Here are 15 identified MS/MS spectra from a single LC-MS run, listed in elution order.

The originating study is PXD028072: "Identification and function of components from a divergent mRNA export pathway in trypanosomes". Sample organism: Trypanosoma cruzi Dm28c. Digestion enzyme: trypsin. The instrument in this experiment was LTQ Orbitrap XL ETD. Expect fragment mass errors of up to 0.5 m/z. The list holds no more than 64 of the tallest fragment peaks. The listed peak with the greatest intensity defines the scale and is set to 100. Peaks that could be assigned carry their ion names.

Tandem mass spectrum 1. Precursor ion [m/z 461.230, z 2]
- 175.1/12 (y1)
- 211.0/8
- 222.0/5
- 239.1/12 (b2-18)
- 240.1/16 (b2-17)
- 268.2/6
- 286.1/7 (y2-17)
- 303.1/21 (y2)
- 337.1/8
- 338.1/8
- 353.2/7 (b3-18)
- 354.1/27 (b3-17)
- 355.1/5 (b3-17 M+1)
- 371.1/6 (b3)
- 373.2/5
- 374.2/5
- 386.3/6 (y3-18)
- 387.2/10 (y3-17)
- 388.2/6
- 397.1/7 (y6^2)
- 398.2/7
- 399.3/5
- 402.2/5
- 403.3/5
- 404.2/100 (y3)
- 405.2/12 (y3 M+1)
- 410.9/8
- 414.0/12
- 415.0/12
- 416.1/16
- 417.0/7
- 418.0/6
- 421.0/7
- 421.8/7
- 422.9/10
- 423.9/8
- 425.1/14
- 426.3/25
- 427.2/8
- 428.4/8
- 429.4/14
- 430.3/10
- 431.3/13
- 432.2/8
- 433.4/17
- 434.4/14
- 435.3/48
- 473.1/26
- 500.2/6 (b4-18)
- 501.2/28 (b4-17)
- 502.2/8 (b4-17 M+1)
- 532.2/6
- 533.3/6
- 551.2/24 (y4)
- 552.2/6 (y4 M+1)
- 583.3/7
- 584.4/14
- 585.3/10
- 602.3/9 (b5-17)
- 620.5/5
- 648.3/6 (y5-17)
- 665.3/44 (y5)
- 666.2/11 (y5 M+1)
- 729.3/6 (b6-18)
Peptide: QQNFTQR, 99%
Protein match: Uncharacterized protein (TCDM_07430, V5AUM8)
Residues the ladder does not order: none

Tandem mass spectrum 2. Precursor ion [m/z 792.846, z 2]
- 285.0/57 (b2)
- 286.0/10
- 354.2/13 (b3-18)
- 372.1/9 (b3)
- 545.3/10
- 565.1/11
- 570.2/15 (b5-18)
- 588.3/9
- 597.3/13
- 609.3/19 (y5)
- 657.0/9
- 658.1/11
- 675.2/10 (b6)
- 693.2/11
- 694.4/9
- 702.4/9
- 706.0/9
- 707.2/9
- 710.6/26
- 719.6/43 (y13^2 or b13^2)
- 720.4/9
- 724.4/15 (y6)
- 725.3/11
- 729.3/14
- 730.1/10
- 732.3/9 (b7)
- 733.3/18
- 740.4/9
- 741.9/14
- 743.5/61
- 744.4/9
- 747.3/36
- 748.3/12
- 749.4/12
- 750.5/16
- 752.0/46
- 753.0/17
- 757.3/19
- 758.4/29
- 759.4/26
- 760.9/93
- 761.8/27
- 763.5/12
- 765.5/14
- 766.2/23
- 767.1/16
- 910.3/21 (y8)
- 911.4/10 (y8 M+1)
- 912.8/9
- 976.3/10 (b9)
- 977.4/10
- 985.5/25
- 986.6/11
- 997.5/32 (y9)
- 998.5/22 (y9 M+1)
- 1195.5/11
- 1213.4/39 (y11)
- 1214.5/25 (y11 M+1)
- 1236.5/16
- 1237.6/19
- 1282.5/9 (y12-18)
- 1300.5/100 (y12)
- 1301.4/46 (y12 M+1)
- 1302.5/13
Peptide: FHSSESGEDM(ox)TTLK, 99%
Residues the ladder does not order: F1-H2, S4-E5, M10-K14

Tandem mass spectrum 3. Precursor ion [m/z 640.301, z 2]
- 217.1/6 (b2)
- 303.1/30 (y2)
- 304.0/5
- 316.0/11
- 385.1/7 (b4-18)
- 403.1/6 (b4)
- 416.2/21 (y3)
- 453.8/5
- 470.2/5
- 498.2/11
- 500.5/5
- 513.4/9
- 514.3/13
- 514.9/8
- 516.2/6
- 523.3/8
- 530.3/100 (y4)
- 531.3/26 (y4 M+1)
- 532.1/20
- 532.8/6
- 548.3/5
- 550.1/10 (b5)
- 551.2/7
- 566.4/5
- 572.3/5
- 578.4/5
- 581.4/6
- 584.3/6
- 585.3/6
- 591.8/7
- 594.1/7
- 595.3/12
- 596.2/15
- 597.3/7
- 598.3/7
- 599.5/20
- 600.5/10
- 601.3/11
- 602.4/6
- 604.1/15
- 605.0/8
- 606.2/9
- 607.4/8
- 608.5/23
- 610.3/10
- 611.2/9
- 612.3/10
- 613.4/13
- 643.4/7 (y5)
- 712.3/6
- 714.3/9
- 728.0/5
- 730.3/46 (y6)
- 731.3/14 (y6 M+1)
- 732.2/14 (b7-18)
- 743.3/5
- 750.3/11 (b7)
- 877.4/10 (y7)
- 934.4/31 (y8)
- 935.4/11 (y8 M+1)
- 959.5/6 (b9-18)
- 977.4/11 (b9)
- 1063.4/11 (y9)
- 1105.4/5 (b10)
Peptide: SEEGM(ox)SINIQR, 99%
Protein match: 60S ribosomal protein L13 (TCDM_00273, V5BX72)
Residues the ladder does not order: S1-E2

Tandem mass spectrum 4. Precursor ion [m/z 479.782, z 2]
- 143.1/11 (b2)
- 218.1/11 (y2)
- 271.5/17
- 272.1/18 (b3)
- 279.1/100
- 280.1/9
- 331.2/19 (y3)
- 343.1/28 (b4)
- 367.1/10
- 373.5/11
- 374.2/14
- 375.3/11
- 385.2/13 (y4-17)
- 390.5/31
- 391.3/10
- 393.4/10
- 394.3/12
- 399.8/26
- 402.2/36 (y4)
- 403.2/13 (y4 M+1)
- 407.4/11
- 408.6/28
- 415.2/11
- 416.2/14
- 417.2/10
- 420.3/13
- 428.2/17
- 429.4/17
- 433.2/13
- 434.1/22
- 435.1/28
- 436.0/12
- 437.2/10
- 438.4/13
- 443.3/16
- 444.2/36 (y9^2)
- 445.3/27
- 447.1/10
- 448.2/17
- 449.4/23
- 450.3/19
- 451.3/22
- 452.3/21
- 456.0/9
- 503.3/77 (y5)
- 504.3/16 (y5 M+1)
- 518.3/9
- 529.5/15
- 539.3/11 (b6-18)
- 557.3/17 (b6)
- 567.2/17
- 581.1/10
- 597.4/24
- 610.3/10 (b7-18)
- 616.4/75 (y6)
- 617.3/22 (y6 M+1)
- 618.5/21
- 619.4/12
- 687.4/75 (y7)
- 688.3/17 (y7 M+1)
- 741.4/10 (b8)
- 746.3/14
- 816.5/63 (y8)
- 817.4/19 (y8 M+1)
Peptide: AAEALTALAK, 99%
Protein match: Fatty acyl CoA synthetase 2 (TCDM_06202, V5BH13)
Residues the ladder does not order: A9-K10

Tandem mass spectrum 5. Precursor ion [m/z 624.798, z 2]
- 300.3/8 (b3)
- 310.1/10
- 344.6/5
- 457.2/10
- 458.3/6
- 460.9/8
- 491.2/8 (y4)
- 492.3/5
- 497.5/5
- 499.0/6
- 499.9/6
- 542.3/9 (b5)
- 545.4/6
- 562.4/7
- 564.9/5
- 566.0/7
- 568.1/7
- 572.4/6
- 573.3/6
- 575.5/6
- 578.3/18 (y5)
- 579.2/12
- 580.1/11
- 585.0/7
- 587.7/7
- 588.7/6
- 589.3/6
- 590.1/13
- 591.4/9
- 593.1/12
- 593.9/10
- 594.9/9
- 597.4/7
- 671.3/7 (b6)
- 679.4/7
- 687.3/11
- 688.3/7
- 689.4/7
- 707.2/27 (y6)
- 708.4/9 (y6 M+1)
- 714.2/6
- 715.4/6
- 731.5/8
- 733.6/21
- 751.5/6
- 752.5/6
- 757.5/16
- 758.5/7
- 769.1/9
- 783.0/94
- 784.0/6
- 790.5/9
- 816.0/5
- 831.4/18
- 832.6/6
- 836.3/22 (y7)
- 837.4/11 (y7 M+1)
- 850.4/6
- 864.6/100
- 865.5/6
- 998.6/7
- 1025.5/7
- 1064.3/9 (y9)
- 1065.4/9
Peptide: IADLEESMNAR, 90%
Residues the ladder does not order: I1-A2, M8-R11

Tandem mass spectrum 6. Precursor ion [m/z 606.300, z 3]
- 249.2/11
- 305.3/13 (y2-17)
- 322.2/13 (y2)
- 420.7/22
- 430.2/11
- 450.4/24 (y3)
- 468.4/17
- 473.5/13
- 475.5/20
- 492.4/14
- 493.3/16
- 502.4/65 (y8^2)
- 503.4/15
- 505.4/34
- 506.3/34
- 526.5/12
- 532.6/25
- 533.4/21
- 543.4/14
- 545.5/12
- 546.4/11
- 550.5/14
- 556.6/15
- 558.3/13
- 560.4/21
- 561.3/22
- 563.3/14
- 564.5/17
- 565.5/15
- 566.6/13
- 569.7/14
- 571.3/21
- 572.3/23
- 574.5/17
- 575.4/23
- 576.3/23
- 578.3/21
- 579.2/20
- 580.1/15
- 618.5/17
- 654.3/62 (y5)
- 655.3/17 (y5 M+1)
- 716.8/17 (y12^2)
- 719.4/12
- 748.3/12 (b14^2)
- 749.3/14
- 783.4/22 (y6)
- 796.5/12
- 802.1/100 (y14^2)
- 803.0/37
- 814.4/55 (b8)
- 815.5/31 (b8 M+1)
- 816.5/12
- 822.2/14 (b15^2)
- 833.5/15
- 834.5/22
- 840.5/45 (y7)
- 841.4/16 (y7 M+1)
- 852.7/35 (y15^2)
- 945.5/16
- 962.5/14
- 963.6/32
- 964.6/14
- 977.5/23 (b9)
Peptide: ITGLKDSVYGEGM(ox)QFR, 99%
Protein match: Prohibitin (TCDM_03905, V5DJ73)
Residues the ladder does not order: G3-L4, K5-V8, G12-M13

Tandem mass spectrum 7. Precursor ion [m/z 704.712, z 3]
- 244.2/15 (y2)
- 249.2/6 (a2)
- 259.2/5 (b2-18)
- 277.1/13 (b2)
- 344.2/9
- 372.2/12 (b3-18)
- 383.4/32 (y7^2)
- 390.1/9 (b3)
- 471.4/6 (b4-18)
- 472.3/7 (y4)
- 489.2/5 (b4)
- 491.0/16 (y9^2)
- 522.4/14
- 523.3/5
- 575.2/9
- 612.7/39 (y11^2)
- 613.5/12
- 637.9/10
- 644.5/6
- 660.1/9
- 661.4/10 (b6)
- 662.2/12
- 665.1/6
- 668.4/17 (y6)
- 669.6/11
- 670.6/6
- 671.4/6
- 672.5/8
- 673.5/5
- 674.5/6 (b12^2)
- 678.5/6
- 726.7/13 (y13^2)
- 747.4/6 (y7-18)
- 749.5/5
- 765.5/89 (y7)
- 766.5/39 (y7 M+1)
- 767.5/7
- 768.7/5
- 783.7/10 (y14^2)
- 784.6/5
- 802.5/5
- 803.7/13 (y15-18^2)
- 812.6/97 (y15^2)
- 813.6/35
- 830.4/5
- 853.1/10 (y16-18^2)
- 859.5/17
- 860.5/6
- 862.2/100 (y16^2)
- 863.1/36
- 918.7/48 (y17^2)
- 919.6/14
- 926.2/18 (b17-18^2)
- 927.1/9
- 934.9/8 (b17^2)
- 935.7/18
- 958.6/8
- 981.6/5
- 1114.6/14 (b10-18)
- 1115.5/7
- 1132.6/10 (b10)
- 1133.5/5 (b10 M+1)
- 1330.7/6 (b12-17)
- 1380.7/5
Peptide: EFIVGDLDKDSKPPVVEPK, 99%
Protein match: Cytochrome b5 (TCDM_13763, V5BRX2)
Residues the ladder does not order: E1-F2, L7-D8, K9-D10, S11-K12, P14-V15, V16-E17, P18-K19

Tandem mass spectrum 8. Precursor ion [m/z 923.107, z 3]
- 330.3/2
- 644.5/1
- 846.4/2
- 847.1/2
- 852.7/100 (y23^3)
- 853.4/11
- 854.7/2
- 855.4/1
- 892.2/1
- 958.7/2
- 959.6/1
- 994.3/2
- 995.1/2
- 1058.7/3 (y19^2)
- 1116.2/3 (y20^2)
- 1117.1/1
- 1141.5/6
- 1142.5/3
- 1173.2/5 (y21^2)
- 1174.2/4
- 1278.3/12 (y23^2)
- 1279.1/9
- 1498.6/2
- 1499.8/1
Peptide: VLPLNDEALC(cam)TSGDYENLTEGSNKK, 90%
Protein match: FAD-binding FR-type domain-containing protein (TCDM_07893, V5ATK8)
Residues the ladder does not order: V1-L2, P3-L4, E7-K25

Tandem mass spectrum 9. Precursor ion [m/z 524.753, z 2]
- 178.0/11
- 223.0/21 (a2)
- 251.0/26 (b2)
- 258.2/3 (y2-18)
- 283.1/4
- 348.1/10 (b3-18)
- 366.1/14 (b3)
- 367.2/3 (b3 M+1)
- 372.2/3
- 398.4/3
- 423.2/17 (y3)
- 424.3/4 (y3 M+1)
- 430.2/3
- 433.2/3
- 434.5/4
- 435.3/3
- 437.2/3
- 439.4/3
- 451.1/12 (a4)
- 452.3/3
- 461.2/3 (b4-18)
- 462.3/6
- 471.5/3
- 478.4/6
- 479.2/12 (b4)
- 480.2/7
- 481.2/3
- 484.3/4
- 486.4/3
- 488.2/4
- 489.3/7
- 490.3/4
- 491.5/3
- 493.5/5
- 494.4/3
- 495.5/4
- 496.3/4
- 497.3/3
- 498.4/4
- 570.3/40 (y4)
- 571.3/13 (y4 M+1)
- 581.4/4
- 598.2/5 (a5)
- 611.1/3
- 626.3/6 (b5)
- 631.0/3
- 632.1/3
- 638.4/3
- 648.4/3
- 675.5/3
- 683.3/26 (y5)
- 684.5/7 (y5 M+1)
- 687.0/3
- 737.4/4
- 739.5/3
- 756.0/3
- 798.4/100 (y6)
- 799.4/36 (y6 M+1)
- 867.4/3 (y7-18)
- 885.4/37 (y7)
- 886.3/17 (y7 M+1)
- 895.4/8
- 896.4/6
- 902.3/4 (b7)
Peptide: YSDLFFEK, 99%
Protein match: Uncharacterized protein (TCDM_02058, V5B747)
Residues the ladder does not order: F6-E7

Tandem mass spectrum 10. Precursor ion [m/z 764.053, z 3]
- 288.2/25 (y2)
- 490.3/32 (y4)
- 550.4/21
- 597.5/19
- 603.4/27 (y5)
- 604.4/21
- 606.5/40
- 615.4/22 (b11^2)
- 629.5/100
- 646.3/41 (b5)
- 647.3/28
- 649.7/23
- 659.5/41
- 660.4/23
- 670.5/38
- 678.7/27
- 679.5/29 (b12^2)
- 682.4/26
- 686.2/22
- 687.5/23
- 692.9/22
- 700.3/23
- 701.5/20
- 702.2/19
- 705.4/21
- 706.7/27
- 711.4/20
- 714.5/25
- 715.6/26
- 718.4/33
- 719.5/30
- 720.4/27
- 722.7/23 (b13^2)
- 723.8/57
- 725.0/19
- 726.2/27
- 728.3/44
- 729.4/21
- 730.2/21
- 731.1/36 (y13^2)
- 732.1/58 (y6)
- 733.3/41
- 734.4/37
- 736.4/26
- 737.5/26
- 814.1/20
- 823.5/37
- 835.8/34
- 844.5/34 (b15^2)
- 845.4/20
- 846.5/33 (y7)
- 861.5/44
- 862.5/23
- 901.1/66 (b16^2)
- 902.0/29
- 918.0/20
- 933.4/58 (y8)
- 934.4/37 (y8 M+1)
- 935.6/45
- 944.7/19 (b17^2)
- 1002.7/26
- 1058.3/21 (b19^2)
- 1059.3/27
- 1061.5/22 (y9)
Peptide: FHVVYPSAQSLQSNEISDLR, 99%
Protein match: Heat shock protein DNAJ (TCDM_08977, V5BFK5)
Residues the ladder does not order: F1-Y5, P6-S7, A8-L11

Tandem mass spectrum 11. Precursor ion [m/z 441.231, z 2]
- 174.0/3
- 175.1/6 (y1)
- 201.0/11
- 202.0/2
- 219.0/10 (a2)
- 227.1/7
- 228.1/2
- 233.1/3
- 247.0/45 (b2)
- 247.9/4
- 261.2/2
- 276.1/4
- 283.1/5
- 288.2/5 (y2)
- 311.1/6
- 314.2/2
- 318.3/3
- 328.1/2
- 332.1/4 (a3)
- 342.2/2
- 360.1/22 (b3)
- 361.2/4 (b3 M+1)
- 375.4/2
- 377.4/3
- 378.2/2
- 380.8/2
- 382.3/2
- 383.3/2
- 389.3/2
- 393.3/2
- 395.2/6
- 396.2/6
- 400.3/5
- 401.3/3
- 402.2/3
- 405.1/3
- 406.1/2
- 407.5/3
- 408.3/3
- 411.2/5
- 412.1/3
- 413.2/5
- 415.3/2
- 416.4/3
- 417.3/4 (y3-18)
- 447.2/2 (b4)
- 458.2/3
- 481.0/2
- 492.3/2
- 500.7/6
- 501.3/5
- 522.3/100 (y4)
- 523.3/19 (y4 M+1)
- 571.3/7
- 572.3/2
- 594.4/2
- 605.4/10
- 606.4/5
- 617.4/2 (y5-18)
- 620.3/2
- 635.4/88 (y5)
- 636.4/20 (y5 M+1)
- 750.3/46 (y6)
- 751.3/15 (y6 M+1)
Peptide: MDISFLR, 99%
Protein match: C2 domain-containing protein (TCDM_02908, V5BQ87)
Residues the ladder does not order: none

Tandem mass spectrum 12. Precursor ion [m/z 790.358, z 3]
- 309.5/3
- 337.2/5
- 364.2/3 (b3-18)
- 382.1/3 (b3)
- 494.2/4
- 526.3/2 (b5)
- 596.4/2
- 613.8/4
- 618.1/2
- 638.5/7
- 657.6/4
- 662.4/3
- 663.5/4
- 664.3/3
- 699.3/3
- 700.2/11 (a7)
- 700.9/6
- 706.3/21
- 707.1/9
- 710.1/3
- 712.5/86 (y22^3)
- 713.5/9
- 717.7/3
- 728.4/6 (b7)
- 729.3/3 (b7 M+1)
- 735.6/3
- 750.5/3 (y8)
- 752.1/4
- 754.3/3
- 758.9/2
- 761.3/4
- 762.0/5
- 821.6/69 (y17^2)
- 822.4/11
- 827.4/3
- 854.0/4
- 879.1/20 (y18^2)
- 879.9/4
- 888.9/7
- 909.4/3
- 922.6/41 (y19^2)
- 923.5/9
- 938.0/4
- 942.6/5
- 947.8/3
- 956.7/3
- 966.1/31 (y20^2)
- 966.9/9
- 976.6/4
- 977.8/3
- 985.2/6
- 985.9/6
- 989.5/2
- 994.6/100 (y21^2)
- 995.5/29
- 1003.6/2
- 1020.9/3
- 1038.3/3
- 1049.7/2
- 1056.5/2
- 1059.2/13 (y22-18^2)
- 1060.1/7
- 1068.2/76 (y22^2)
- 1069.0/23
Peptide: SFFGSSDPFAGGEEFGGGGPGLHR, 90%
Protein match: Chaperone DNAJ protein (TCDM_11062, V5B5S8)
Residues the ladder does not order: S1-F2, P8-G16, G17-R24

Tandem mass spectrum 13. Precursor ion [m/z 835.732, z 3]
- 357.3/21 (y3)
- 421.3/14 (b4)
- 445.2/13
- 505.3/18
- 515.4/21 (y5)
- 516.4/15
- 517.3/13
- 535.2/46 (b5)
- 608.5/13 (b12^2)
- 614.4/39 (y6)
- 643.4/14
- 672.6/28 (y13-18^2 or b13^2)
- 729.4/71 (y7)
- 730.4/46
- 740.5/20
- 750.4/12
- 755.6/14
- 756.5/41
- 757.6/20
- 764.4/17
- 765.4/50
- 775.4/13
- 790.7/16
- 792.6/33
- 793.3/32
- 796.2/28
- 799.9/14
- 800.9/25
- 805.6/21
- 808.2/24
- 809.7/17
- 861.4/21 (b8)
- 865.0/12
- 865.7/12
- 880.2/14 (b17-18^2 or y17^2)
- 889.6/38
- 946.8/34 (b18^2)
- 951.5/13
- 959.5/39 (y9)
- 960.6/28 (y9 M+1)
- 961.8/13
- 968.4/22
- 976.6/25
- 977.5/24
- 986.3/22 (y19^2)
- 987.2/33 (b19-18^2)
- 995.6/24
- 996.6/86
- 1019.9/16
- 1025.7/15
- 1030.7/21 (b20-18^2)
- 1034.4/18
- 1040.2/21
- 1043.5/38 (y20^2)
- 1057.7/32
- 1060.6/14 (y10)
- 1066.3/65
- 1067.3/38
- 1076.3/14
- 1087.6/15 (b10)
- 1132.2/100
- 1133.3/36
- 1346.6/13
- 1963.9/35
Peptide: SYGINPNDPEGAETTMVDVSALPK, 90%
Protein match: Chorein N-terminal domain-containing protein (TCDM_08064, V5BHK6)
Residues the ladder does not order: S1-I4, P6-D8, P9-E10, G11-A12, E13-T14, M16-V17, S20-A21, L22-K24

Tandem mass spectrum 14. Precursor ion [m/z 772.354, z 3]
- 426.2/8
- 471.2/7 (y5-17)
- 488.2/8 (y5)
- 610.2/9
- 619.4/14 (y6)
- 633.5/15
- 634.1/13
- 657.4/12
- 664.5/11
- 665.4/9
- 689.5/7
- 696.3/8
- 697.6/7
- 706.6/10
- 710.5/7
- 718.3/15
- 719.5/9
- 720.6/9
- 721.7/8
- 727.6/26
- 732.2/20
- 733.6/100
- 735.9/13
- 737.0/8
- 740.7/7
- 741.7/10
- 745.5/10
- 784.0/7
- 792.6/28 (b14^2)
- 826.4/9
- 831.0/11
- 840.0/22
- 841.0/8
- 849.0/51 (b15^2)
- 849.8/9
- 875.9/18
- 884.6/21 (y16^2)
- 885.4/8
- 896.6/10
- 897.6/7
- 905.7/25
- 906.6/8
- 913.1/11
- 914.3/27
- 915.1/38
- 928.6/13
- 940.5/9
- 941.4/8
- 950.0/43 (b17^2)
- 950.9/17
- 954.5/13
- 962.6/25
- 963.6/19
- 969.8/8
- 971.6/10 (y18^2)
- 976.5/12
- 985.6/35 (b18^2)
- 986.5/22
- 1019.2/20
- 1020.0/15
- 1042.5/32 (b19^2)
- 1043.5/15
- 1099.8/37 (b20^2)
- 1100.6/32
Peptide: MEISSPENLHC(cam)ADVLMAANNV, 99%
Protein match: C2 domain-containing protein (TCDM_11424, V5B4V3)
Residues the ladder does not order: M1-I3, P6-V14

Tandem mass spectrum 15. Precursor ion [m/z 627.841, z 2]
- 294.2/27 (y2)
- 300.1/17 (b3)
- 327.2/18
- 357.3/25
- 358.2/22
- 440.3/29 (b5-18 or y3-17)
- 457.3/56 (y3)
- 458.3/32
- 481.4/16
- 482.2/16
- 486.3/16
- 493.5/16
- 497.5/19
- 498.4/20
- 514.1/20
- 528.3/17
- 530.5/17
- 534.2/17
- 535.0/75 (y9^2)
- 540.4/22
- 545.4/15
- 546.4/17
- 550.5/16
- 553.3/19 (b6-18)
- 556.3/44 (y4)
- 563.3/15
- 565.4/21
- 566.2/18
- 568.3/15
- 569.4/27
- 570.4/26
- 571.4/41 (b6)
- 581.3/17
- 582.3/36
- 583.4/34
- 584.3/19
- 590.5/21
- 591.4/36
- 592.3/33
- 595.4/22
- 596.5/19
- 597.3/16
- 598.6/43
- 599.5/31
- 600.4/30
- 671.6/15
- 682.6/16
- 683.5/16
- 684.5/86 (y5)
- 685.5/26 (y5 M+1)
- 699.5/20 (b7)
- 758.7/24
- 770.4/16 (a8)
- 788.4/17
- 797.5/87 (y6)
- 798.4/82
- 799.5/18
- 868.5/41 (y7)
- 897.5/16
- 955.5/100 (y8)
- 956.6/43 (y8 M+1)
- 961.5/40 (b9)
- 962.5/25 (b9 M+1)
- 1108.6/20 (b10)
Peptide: DAISALQVYFK, 99%
Protein match: Dynein heavy chain (TCDM_01279, V5BZ77)
Residues the ladder does not order: D1-A2